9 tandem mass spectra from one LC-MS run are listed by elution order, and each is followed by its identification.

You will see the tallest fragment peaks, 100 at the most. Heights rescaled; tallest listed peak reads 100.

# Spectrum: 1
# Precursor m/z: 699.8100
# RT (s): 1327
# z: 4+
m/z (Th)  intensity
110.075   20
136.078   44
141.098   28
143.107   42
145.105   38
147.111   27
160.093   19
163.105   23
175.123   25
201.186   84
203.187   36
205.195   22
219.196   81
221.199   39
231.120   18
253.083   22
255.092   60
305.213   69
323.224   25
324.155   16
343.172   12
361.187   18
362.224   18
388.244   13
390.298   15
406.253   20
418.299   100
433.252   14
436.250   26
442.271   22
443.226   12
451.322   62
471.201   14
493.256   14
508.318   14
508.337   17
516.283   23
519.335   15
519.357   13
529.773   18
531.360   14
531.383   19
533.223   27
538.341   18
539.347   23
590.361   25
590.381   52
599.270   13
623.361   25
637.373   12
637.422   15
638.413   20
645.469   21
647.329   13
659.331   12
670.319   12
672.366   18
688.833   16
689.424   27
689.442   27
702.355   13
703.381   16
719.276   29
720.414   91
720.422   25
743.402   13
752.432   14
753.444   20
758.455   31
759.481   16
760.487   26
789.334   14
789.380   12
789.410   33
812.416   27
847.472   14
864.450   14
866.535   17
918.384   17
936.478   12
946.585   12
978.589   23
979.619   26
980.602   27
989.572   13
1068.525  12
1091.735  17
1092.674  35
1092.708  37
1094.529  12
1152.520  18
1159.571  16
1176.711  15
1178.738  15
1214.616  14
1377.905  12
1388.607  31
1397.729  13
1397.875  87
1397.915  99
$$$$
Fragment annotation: 361.187 (y3); 533.223 (y5); 918.384 (y10); 1388.607 (y14); 1152.520 (y23++); 436.250 (b1); 864.450 (b6); 1094.529 (b8); 343.172 (y3-H2O); 305.213 (whole tag)
Matches:
1) [+304.2054]-MGLGNSETQGEPPEFGAAADGDADR [fairly high]

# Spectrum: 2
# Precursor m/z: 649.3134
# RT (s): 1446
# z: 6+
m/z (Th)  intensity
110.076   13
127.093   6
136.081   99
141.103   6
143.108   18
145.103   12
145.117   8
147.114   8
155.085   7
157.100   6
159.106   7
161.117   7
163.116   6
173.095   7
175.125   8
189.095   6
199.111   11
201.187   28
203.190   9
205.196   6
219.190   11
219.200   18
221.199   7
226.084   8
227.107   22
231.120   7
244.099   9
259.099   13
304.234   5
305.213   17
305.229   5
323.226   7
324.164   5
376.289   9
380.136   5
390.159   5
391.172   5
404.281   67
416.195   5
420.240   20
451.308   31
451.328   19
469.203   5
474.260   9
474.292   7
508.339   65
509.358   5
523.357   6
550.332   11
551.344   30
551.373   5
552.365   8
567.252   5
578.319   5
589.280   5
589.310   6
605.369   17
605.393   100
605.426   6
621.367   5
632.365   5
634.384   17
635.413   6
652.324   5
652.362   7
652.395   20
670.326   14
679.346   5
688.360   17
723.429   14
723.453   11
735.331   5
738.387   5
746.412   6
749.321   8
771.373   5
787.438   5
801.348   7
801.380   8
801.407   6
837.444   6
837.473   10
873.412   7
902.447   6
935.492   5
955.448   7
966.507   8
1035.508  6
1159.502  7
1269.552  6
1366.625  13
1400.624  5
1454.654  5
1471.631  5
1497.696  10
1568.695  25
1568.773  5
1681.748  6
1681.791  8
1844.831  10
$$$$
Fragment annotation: 508.339 (y2); 605.393 (y3); 801.407 (y11++); 404.281 (b1); 551.344 (b2); 652.395 (b3); 723.429 (b4); 837.473 (b5); 966.507 (b6); 634.384 (b3-H2O); 376.289 (a1); 523.357 (a2); 469.203 (PEQN internal); 305.213 (whole tag)
Matches:
1) [+304.2054]-VFTANESPPEQNIHFHHEMALYPEYPGK[+304.2054] [fairly high]

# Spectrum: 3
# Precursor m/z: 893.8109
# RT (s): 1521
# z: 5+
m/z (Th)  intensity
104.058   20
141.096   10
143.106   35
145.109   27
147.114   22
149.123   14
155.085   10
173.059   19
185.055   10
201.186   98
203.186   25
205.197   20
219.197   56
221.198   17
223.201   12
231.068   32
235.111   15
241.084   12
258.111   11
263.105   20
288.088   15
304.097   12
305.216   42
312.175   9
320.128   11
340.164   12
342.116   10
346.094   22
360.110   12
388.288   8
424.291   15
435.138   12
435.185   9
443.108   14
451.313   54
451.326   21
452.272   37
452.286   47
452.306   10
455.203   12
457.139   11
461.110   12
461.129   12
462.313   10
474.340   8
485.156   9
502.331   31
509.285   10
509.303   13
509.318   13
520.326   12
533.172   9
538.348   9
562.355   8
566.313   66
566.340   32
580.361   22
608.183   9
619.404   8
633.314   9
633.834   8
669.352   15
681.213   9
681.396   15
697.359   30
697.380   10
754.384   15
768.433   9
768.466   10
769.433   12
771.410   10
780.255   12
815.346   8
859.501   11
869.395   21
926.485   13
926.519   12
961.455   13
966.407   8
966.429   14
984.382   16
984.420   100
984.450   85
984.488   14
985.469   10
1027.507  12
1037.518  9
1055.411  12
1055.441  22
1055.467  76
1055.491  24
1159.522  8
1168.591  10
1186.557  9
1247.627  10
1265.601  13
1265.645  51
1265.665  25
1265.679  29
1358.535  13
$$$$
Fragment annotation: 451.313 (y1); 580.361 (y2); 681.396 (y3); 768.433 (y4); 926.519 (y6); 1168.591 (y9); 1265.665 (y10); 452.286 (b1); 509.303 (b2); 566.313 (b3); 697.359 (b4); 754.384 (b5); 984.450 (b7); 1055.467 (b8); 562.355 (y2-H2O); 966.429 (b7-H2O); 424.291 (a1); 304.097 (MGD internal); 461.110 (DDDD internal); 619.404 (VSK[+304.2054] internal)
Matches:
1) [+304.2054]-FGGMGDDAMGDFDDDDDDEQEVSK[+304.2054]PGGQGTSTEK[+304.2054] [fairly high]

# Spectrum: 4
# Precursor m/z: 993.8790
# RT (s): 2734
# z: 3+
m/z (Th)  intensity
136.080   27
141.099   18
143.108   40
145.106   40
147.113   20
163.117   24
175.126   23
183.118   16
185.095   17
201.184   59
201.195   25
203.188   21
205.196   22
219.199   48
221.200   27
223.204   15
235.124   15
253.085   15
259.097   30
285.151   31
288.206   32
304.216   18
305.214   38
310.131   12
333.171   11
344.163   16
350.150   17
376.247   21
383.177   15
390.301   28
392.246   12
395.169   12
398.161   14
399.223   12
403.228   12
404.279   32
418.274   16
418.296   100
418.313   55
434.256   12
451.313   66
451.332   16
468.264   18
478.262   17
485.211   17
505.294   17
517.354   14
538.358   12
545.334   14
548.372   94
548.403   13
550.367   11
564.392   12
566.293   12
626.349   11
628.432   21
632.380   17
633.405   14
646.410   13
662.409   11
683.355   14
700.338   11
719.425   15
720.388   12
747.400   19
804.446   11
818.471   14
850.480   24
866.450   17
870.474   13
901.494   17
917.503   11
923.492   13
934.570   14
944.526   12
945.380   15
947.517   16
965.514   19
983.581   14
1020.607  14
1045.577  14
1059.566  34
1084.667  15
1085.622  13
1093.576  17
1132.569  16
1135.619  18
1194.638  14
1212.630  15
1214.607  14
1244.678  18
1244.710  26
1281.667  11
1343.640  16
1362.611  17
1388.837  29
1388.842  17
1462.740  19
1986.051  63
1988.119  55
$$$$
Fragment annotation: 451.313 (y1); 548.372 (y2); 662.409 (y3); 850.480 (y5); 1135.619 (y8); 1281.667 (y23++); 418.296 (b1); 628.432 (b3); 1045.577 (b8); 390.301 (a1); 305.214 (whole tag)
Matches:
1) [+304.2054]-LPLSADGSNSDVVTALDGLGMNPK[+304.2054] [fairly high]

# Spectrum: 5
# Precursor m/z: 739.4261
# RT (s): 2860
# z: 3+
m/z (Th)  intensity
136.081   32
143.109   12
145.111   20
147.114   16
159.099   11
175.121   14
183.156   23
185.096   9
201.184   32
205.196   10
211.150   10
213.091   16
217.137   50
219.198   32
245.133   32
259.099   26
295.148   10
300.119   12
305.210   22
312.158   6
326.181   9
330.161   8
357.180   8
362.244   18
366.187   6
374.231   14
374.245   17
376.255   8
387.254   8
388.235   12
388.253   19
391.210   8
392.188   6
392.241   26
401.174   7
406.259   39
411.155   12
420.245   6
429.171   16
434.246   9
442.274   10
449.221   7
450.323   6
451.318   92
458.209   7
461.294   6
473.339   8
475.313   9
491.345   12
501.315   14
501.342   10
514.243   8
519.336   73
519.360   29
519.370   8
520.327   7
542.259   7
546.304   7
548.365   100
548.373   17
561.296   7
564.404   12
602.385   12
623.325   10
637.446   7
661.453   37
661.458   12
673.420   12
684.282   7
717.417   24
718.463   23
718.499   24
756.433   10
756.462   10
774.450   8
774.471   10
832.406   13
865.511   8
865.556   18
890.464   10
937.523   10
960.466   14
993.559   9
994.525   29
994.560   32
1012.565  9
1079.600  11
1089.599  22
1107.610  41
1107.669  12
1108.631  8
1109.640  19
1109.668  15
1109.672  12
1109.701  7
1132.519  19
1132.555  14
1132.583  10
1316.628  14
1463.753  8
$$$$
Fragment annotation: 451.318 (y1); 564.404 (y2); 661.453 (y3); 718.463 (y4); 865.556 (y5); 1109.668 (y7); 406.259 (b1); 519.336 (b2); 673.420 (b4); 774.471 (b5); 937.523 (b6); 994.560 (b7); 501.342 (b2-H2O); 756.462 (b5-H2O); 491.345 (a2); 449.221 (PFFG internal); 305.210 (whole tag)
Matches:
1) [+304.2054]-TIPGTYGLPFFGPIK[+304.2054] [high]

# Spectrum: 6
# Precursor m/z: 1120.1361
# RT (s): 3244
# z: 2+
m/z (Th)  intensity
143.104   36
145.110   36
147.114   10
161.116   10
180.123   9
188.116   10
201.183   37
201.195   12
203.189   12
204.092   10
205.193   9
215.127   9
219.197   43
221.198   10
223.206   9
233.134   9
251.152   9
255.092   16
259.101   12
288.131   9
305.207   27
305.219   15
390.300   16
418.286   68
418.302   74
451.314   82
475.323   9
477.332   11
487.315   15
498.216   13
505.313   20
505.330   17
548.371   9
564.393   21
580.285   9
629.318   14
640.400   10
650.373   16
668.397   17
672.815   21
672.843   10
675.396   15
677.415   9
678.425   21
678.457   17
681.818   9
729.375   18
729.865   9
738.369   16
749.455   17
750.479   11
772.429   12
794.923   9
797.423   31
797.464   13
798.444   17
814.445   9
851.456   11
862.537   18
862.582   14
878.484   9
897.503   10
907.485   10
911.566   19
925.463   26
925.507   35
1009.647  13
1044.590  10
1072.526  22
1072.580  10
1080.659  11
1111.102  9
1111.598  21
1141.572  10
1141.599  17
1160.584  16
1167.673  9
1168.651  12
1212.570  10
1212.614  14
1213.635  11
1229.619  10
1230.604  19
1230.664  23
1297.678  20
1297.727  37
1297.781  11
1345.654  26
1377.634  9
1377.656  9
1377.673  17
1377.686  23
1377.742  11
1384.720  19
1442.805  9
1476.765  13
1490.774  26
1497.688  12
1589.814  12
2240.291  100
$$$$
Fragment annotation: 451.314 (y1); 564.393 (y2); 678.457 (y3); 862.582 (y5); 1009.647 (y6); 1080.659 (y7); 1442.805 (y10); 418.302 (b1); 505.330 (b2); 668.397 (b3); 797.423 (b4); 925.507 (b5); 1072.580 (b6); 1377.686 (b9); 1490.774 (b10); 1297.727 (y9-NH3); 487.315 (b2-H2O); 650.373 (b3-H2O); 907.485 (b5-H2O); 1141.572 (b7-H2O); 1212.614 (b8-H2O); 390.300 (a1); 477.332 (a2); 640.400 (a3); 897.503 (a5); 1111.598 (precursor-NH3++)
Matches:
1) [+304.2054]-LSYEQFSAFLANIK[+304.2054] [high]

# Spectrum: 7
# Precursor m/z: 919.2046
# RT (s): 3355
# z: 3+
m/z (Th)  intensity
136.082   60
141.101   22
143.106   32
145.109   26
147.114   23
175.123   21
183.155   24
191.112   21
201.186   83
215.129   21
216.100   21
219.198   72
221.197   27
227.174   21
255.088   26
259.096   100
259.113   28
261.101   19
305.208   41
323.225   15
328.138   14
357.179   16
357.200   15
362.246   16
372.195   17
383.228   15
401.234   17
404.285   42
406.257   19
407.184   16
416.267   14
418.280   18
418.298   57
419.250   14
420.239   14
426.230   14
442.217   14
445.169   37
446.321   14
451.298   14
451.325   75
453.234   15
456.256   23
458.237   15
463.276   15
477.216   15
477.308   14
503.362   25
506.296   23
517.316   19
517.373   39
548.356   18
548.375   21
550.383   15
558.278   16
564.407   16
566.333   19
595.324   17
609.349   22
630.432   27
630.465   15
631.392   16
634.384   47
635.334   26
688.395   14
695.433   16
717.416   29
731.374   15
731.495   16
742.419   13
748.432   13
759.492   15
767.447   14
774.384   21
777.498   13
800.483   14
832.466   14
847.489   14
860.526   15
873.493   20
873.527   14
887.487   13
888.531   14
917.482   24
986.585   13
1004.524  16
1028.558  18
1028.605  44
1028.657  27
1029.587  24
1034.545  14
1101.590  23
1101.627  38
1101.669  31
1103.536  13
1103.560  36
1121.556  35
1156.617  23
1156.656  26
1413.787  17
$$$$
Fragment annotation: 416.267 (y3); 517.316 (y4); 717.416 (y6); 1028.605 (y9); 1156.656 (y10); 1413.787 (y13); 418.298 (b1); 517.373 (b2); 759.492 (b4); 873.527 (b5); 1101.627 (b7); 401.234 (y7-NH3++); 506.296 (y9-NH3++); 731.495 (a4)
Matches:
1) [+304.2054]-LVLENLDLQGSIQPLTSLTQLR [fairly high]

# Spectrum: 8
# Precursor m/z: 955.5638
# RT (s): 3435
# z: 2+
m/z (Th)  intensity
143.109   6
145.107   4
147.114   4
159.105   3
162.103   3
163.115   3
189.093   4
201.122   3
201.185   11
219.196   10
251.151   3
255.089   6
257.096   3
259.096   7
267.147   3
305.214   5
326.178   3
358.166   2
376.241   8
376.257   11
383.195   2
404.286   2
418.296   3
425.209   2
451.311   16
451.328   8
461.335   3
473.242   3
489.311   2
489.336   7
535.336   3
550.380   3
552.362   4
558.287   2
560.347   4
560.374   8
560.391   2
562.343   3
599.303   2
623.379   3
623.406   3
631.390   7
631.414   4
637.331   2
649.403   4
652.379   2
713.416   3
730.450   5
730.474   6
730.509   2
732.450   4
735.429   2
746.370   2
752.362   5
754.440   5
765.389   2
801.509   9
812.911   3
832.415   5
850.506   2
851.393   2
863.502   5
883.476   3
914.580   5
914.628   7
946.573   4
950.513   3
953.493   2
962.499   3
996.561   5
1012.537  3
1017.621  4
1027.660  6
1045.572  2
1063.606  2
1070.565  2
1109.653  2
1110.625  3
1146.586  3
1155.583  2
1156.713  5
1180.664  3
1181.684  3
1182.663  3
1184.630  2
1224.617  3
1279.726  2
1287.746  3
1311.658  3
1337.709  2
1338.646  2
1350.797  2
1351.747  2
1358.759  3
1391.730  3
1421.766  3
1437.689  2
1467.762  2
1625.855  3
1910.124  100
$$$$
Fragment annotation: 451.311 (y1); 552.362 (y2); 623.406 (y3); 754.440 (y4); 883.476 (y5); 996.561 (y6); 1109.653 (y7); 1350.797 (y10); 376.257 (b1); 489.336 (b2); 560.374 (b3); 631.414 (b4); 730.474 (b5); 801.509 (b6); 914.580 (b7); 1156.713 (b9); 1287.746 (b10); 535.336 (y2-NH3); 631.390 (y9-H2O++); 461.335 (a2); 946.573 (precursor-H2O++); 305.214 (whole tag)
Matches:
1) [+304.2054]-ALAAVALLEMATK[+304.2054] [high]

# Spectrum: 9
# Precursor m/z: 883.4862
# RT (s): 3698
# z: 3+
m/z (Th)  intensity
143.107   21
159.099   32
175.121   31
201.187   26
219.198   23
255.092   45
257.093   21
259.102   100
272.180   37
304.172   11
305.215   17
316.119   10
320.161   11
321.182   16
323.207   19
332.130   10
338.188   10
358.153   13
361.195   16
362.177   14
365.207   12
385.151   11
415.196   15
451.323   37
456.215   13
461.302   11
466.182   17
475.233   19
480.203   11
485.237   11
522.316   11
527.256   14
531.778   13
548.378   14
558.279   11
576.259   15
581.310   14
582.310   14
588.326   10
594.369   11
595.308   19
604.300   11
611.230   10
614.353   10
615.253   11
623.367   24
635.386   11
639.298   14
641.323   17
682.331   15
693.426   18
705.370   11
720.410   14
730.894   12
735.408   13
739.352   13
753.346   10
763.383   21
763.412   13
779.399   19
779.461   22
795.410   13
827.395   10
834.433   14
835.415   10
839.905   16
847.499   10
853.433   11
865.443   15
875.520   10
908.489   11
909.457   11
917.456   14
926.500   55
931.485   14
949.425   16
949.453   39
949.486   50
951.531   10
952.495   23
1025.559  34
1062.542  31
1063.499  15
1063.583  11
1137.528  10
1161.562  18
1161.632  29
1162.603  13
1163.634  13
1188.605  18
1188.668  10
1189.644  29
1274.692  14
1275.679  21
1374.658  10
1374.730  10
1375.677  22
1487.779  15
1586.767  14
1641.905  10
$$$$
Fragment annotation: 175.121 (y1); 522.316 (y4); 623.367 (y5); 779.461 (y7); 1188.668 (y10); 1374.730 (y11); 763.412 (b4); 949.486 (b6); 1062.542 (b7); 1161.632 (b8); 1274.692 (b9); 735.408 (y12-H2O++); 931.485 (b6-H2O); 305.215 (whole tag)
Matches:
1) [+304.2054]-SLEEADIVLWYVFGVTHIPR [high]

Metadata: The sample was taken from Arachis hypogaea. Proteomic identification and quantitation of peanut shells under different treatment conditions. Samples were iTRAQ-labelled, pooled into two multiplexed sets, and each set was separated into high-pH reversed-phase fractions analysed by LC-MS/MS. Experimental condition: run type: fraction series; material: shell; extract: high-pH reversed-phase peptide fraction; itraq channels: mixed treatment conditions. Protease used: trypsin. For these measurements the instrument was TripleTOF 5600.